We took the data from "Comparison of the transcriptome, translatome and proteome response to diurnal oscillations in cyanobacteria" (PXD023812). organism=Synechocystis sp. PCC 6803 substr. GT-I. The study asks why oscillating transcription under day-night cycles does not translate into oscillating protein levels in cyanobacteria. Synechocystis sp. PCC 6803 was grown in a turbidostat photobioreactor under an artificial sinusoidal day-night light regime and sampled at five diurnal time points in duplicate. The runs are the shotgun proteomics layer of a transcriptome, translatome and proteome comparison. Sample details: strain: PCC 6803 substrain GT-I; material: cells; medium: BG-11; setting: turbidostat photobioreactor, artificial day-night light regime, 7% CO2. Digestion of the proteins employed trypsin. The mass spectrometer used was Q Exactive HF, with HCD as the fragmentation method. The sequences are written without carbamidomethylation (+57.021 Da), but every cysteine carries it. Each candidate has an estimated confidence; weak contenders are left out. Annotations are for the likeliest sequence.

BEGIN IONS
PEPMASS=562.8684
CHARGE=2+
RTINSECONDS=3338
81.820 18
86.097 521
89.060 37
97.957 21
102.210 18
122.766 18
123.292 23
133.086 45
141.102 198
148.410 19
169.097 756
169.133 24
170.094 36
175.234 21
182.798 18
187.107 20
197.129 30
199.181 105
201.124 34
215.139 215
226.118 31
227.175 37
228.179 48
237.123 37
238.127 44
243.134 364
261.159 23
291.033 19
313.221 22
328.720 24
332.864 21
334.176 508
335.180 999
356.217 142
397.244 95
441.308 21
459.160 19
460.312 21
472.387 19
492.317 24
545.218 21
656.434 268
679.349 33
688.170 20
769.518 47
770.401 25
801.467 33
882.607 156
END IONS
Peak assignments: 86.097 [imm. L/I]; 215.139 [a2]; 243.134 [b2]; 328.720 [y6++]; 356.217 [b3]; 397.244 [int PVTV]; 460.312 [y4]; 656.434 [y6]; 769.518 [y7]; 882.607 [y8]
ID: LELLPVTVIK (prob. 90%)
Elemental formula: C54H97N11O14 | Precursor mass error: +0.5 ppm | Cleavages seen: 4 of 9 | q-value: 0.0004